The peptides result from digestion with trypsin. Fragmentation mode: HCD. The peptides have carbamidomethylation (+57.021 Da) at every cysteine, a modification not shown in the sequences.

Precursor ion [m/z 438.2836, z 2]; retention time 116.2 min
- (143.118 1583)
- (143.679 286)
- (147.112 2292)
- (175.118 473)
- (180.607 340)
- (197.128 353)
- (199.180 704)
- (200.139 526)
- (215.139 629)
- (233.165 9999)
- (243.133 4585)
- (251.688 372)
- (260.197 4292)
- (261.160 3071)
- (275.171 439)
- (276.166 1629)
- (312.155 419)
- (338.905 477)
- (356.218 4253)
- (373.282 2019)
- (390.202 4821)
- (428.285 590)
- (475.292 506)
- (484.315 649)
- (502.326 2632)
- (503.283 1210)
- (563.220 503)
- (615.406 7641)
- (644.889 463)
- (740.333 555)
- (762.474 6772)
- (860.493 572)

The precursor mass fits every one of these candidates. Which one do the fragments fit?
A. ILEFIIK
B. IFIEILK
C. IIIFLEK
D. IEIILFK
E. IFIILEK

The answer is B. Matching the b and y ions to the spectrum gives 6 for A, 8 for B, 2 for C, 4 for D and 5 for E.

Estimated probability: 0.99
Peak assignments: a2+ = 233.165 | y5+ = 615.406 | y6+ = 762.474 | internal FIE = 390.202 | internal IE = 243.133 | y2+ = 260.197 | internal IEI = 356.218 | b2+ = 261.160 | y4+ = 502.326 | y1+ = 147.112 | y3+ = 373.282 | b4+ = 503.283 | y4-H2O+ = 484.315 | internal IE-CO = 215.139 | a4+ = 475.292